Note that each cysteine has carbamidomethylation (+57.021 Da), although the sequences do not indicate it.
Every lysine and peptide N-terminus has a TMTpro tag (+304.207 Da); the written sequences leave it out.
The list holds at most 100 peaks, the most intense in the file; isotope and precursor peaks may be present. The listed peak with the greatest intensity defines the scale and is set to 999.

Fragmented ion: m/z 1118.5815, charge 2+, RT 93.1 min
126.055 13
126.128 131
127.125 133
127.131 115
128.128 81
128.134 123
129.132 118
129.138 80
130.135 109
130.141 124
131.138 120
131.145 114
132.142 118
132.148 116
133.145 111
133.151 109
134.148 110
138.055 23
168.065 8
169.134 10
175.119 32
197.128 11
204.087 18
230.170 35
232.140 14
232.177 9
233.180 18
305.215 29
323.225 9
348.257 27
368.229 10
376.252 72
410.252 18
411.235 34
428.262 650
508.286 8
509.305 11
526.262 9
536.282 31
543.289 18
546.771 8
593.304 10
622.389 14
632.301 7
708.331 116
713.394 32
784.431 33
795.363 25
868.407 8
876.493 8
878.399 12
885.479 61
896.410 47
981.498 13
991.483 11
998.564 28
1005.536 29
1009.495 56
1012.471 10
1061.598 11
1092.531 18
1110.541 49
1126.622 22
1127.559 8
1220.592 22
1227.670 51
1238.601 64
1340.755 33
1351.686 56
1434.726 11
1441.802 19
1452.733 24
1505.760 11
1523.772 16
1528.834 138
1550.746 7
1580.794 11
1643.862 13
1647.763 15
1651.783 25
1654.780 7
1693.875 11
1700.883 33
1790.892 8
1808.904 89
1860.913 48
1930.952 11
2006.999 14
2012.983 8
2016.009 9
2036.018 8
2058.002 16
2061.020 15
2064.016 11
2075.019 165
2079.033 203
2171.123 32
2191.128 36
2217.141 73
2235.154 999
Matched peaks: 126.13: tag reporter | 127.13: tag reporter | 127.13: tag reporter | 128.13: tag reporter | 128.13: tag reporter | 129.13: tag reporter | 129.14: tag reporter | 130.14: tag reporter | 130.14: tag reporter | 131.14: tag reporter | 131.15: tag reporter | 132.14: tag reporter | 132.15: tag reporter | 133.15: tag reporter | 133.15: tag reporter | 134.15: tag reporter | 169.13: internal PV-CO | 175.12: y1 | 197.13: internal PV | 232.14: y2 | 305.22: intact tag | 348.26: a1 | 376.25: b1 | 410.25: y4-H2O | 411.24: y4-NH3 | 428.26: y4 | 508.29: a2 | 526.26: y5-NH3 | 536.28: b2 | 543.29: y5 | 593.30: b3 | 708.33: b4 | 713.39: y7 | 784.43: y8 | 795.36: b5 | 878.40: b6-H2O | 885.48: y9 | 896.41: b6 | 981.50: a7 | 991.48: b7-H2O | 998.56: y10 | 1009.50: b7 | 1092.53: b8-H2O | 1110.54: b8 | 1126.62: y11 | 1220.59: b9-H2O | 1227.67: y12 | 1238.60: b9 | 1340.76: y13 | 1351.69: b10 | 1434.73: b11-H2O | 1441.80: y14 | 1452.73: b11 | 1505.76: b12-H2O | 1523.77: b12 | 1528.83: y15 | 1580.79: b13 | 1643.86: y16 | 1693.88: b14 | 1700.88: y17 | 1790.89: b15-H2O | 1808.90: b15 | 1860.91: y18
Leading candidate: ACGDSTLTQITAGLDPVGR (very high, 99%)
Mass error: -0.2 ppm; Share of listed intensity explained: 67%; Species: Rattus norvegicus; Observed mass: 2235.148 Da; Stretches of unproven order: P16-V17

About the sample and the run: The sample material stems from Rattus norvegicus. Proteins were subjected to digestion with trypsin. Mass spectrometer: Q Exactive HF.